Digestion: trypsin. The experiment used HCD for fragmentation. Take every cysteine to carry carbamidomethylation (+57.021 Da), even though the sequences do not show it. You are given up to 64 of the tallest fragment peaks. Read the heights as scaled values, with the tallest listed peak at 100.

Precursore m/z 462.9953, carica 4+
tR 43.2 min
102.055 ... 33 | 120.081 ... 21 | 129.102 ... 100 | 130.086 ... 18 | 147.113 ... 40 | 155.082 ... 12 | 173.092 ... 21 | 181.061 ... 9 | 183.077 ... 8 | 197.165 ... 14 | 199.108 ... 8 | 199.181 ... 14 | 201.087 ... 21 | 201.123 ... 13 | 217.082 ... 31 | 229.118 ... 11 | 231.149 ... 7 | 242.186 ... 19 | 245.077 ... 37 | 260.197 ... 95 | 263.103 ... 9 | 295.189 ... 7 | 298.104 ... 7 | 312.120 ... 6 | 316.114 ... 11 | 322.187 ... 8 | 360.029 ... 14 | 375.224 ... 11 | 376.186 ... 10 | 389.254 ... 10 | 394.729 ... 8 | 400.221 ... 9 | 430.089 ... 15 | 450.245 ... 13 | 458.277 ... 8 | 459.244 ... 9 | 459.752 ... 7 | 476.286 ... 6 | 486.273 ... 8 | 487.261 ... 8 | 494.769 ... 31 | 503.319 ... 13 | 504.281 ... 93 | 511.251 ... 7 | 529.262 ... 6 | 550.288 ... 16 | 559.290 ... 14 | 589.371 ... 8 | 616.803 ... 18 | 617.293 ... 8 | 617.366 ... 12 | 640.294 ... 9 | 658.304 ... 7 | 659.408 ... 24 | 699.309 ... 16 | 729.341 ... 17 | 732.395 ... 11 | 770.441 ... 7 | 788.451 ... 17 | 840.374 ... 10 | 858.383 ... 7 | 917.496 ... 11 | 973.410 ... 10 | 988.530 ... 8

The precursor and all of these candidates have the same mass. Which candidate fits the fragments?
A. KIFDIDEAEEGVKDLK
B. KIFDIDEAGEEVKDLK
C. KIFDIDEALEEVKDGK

A fits best. Matched b and y ions: 17 for A, 15 for B and 12 for C.

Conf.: 99%
Fragment matches: y1 at 147.113 | y2 at 260.197 | y3 at 375.224 | y4 at 503.319 | y6 at 659.408 | y7 at 788.451 | y7++ at 394.729 | y8 at 917.496 | y9 at 988.530 | y9++ at 494.769 | y10++ at 559.290 | y11++ at 616.803 | b2 at 242.186 | b3 at 389.254 | b4 at 504.281 | b5 at 617.366 | b6 at 732.395 | y1-H2O at 129.102 | y1-NH3 at 130.086 | y7-H2O at 770.441 | y8-H2O++ at 450.245 | y10-H2O++ at 550.288 | b4-H2O at 486.273 | a4 at 476.286 | a5 at 589.371 | internal EA-CO at 173.092 | internal EA-H2O at 183.077 | internal EA at 201.087 | internal DI-CO at 201.123 | internal DE-CO at 217.082 | internal DI at 229.118 | internal DE at 245.077 | internal FD at 263.103 | internal DEA-H2O at 298.104 | internal DEA at 316.114 | internal IFD at 376.186 | internal GVKD at 400.221 | Imm-E at 102.055 | Imm-F at 120.081